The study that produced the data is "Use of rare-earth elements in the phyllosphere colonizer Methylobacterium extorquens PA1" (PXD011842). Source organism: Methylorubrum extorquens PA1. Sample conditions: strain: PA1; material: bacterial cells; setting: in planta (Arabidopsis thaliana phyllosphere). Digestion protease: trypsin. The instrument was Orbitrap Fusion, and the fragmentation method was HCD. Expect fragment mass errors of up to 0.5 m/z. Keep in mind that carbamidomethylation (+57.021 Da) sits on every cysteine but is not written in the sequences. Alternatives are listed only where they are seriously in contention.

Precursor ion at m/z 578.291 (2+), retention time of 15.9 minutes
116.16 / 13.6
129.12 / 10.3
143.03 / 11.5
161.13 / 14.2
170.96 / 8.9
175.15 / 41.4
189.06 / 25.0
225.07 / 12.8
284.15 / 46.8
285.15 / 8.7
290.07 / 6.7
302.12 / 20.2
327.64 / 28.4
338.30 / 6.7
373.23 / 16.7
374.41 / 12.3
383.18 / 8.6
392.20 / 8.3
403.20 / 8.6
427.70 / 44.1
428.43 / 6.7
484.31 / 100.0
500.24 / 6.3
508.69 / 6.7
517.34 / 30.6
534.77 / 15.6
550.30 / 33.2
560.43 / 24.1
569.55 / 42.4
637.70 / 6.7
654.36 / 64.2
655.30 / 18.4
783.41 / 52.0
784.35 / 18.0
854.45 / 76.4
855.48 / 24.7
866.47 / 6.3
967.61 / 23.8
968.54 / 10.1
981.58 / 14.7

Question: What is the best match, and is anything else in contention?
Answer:
1. STLAEHNLDR (confidence 0.99)

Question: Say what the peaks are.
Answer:
m/z 175.15: y1
m/z 290.07: y2
m/z 403.20: y3
m/z 517.34: y4
m/z 654.36: y5
m/z 327.64: y5++
m/z 783.41: y6
m/z 392.20: y6++
m/z 854.45: y7
m/z 427.70: y7++
m/z 967.61: y8
m/z 534.77: y9++
m/z 189.06: b2
m/z 302.12: b3
m/z 373.23: b4
m/z 866.47: b8
m/z 981.58: b9
m/z 500.24: y4-NH3
m/z 383.18: y6-H2O++
m/z 170.96: b2-H2O
m/z 284.15: b3-H2O
m/z 161.13: a2
m/z 484.31: y8++ or b5-H2O
m/z 569.55: prec-H2O++
m/z 655.30: y5 isotope
m/z 784.35: y6 isotope
m/z 855.48: y7 isotope
m/z 968.54: y8 isotope

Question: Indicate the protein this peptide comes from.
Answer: SfnB family sulfur acquisition oxidoreductase (KEC54_20650, A0AAX3WD66), residues 373 to 382; number of other genes with the same peptide: 1.

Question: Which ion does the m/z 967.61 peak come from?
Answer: For m/z 967.61, the assignment is y8: the last 8 residues (LAEHNLDR), charge 1+.

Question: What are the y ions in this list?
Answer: y1, y2, y3, y4, y5, y6, y7, y8 and y9.